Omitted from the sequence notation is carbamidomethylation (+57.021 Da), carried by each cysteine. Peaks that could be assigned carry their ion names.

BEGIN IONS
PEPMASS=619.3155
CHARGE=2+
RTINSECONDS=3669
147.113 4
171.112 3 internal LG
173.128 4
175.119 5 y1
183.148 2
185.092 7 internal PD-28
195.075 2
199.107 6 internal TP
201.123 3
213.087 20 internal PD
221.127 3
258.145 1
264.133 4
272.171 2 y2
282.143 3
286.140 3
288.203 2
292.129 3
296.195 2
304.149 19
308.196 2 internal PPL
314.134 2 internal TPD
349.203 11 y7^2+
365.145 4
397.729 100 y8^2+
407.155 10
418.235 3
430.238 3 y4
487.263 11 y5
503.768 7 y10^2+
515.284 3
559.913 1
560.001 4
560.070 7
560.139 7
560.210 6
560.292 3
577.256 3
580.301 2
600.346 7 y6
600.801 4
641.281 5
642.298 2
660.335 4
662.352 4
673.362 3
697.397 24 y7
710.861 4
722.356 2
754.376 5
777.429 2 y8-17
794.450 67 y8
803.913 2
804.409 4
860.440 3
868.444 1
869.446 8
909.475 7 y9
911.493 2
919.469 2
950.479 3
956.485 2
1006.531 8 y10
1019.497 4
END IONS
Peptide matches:
1. [+43.0058]-STPDPPLGGTPR 0.90
Mods: carbamylation on the N-terminus | Elemental formula: C52H84N16O19 | Calculated mass: 1236.6099 Da | Precursor mass error: +5.3 ppm | Intensity explained: 63% | Taxon: Homo sapiens | Neutral mass: 1236.616 Da | Order not shown by the fragments: S1-T2, G9-T10

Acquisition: The sample was taken from Homo sapiens. The sample: strain: NB4; material: cells; medium: RPMI-1640; method: label-free nanoLC-MS/MS, Q Exactive, Top10 HCD. The protease here was trypsin. Fragmentation used: HCD.